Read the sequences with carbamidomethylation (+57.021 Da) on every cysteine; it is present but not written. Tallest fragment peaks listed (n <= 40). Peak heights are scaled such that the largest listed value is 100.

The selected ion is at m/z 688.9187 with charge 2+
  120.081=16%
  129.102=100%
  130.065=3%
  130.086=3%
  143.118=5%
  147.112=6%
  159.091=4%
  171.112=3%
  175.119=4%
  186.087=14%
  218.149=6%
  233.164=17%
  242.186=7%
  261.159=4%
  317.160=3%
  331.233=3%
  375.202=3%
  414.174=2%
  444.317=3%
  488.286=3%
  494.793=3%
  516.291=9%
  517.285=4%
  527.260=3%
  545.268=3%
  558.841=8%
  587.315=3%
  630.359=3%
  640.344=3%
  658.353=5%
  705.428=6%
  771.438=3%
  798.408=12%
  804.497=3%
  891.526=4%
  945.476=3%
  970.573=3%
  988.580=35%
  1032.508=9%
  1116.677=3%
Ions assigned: 147.112 y1 | 218.149 y2 | 331.233 y3 | 444.317 y4 | 705.428 y7 | 804.497 y8 | 891.526 y9 | 988.580 y10 | 494.793 y10^2 | 1116.677 y11 | 558.841 y11^2 | 261.159 b2 | 129.102 y1-18 | 130.086 y1-17 | 970.573 y10-18 | 233.164 a2 | 375.202 internal GGFL | 545.268 internal PSVGGF | 120.081 immonium F
Top candidate: FLKPSVGGFLLAK
Assignment confidence: 0.99
Also possible: n/a
Modified residues: none; Monoisotopic mass: 1375.8228 Da; Precursor mass error: +0.1 ppm; Cleavages seen: 9 of 12; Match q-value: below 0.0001; Protein: Phosphoglycerate kinase (PGK1, Q9M7P7); Precursor neutral mass: 1375.823 Da; Order not fixed by the main ion series: F1-L2, G7-F9

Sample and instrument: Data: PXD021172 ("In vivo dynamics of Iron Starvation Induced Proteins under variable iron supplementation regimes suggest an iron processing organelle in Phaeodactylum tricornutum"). Sample organism: Phaeodactylum tricornutum. Experimental condition: material: cells. Digest: trypsin. The instrument was Q Exactive Plus.